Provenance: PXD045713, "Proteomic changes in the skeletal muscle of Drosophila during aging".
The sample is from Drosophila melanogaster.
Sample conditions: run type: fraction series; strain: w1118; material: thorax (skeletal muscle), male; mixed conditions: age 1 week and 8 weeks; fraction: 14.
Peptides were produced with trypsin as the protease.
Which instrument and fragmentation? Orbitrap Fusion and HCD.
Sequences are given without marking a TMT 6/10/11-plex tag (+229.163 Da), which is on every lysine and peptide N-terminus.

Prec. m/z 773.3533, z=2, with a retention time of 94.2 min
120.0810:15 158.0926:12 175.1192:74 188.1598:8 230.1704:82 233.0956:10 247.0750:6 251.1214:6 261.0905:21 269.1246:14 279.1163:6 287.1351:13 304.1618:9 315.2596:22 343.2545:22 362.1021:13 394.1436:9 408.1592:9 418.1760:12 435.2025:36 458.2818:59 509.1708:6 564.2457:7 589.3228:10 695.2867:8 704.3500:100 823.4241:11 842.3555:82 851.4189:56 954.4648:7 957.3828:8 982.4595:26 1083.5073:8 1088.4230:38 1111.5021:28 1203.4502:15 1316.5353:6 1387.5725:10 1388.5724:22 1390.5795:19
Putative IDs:
1. LDMDFMEMER - confident
Elemental formula: C62[13C]4H105N14[15N]O21S3
Calculated mass: 1544.6876 Da
Explained intensity: 91%
Cleavages seen: 9 of 9
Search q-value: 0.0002
Residues the ladder does not order: none
Fragment ions:
175.1192	y1
304.1618	y2
435.2025	y3
564.2457	y4
695.2867	y5
842.3555	y6
957.3828	y7
1088.4230	y8
1203.4502	y9
343.2545	b1
458.2818	b2
589.3228	b3
704.3500	b4
851.4189	b5
982.4595	b6
1111.5021	b7
158.0926	y1-NH3
287.1351	y2-NH3
418.1760	y3-NH3
315.2596	a1
823.4241	a5
954.4648	a6
1083.5073	a7
233.0956	internal ME-CO
247.0750	internal DM
251.1214	internal FM-CO
261.0905	internal ME
279.1163	internal FM
362.1021	internal DMD
394.1436	internal MDF
408.1592	internal FME
509.1708	internal DMDF
120.0810	imm. F
230.1704	intact tag